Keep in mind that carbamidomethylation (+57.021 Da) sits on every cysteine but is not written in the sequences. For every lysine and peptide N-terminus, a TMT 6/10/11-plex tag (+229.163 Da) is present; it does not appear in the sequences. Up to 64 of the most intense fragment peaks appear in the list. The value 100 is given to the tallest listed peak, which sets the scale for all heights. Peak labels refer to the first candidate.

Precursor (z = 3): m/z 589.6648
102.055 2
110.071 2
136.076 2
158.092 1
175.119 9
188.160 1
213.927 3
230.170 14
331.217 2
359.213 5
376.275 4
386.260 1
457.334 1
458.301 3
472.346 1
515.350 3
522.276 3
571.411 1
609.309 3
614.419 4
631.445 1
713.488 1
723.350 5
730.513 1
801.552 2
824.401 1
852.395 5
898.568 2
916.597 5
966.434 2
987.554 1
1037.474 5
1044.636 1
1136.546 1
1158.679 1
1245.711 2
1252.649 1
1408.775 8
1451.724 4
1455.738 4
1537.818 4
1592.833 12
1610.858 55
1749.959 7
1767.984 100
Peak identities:
| m/z | ion |
|---|---|
| 175.119 | y1 |
| 631.445 | y3 |
| 730.513 | y4 |
| 801.552 | y5 |
| 458.301 | y6^2+ |
| 1044.636 | y7 |
| 1158.679 | y8 |
| 1245.711 | y9 |
| 1408.775 | y10 |
| 359.213 | b1 |
| 522.276 | b2 |
| 609.309 | b3 |
| 723.350 | b4 |
| 852.395 | b5 |
| 966.434 | b6 |
| 1037.474 | b7 |
| 1136.546 | b8 |
| 158.092 | y1-NH3 |
| 515.350 | y2-NH3 |
| 614.419 | y3-NH3 |
| 713.488 | y4-NH3 |
| 898.568 | y6-NH3 |
| 331.217 | a1 |
| 824.401 | a5 |
| 102.055 | imm(E) |
| 136.076 | imm(Y) |
| 230.170 | cleaved tag |
Candidates, best first:
  EYSNENAVVKR (confidence 99%)
Modifications: only the fixed ones
Monoisotopic mass: 1765.9728 Da
Error: -0.2 ppm
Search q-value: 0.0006
From protein: Receptor-interacting serine/threonine-protein kinase 1 (RIPK1, Q13546)
Order taken from the database: V9-K10

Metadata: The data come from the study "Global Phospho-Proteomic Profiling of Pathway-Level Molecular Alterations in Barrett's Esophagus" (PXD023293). Source species: Homo sapiens. Sample details: material: esophageal biopsy; multiplexed: Barrett's esophagus, paired adjacent normal and non-Barrett's control biopsies. Peptides were generated by digestion with trypsin. Mass spectrometer: Q Exactive HF-X. Where isotope peaks gave a fragment's charge, it was converted to its singly charged m/z.